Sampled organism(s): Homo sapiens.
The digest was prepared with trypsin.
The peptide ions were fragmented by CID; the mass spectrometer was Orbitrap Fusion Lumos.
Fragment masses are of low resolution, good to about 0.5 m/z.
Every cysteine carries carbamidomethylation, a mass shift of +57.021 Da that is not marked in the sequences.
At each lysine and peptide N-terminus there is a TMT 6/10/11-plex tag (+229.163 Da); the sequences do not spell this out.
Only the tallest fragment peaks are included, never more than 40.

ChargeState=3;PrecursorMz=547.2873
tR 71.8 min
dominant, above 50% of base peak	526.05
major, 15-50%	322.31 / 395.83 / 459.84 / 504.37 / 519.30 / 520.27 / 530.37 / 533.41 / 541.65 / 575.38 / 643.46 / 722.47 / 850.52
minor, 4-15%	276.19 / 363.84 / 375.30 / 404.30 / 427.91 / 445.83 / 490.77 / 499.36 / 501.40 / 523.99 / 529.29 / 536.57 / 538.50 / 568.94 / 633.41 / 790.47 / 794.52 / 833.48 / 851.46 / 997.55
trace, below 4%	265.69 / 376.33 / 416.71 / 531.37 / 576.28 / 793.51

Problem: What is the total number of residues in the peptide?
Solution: 11 residues long.

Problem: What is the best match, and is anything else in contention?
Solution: YHLM[Oxidation]QFAEVTR (high, 99%)

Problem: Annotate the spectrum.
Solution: {"y2": 276.19, "y3": 375.30, "y4": 504.37, "y5": 575.38, "y6": 722.47, "y7": 850.52, "y8": 997.55, "y8 2+": 499.36, "b2": 530.37, "b2 2+": 265.69, "b3": 643.46, "b3 2+": 322.31, "b4": 790.47, "b4 2+": 395.83, "b5 2+": 459.84, "b6 2+": 533.41, "b7 2+": 568.94, "b8 2+": 633.41, "y7-NH3": 833.48, "p-H2O 3+": 541.65, "y3 13C": 376.33, "b2 13C": 531.37, "y5 13C": 576.28, "y7 13C": 851.46}

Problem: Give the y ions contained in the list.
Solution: y2, y3, y4, y5, y6, y7 and y8.

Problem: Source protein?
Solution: PCI domain-containing protein 2 (PCID2, Q5JVF3), residues 274 to 284.

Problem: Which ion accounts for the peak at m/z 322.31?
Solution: m/z 322.31 is assigned as b3 2+, that is, the first 3 residues (YHL), charge 2+.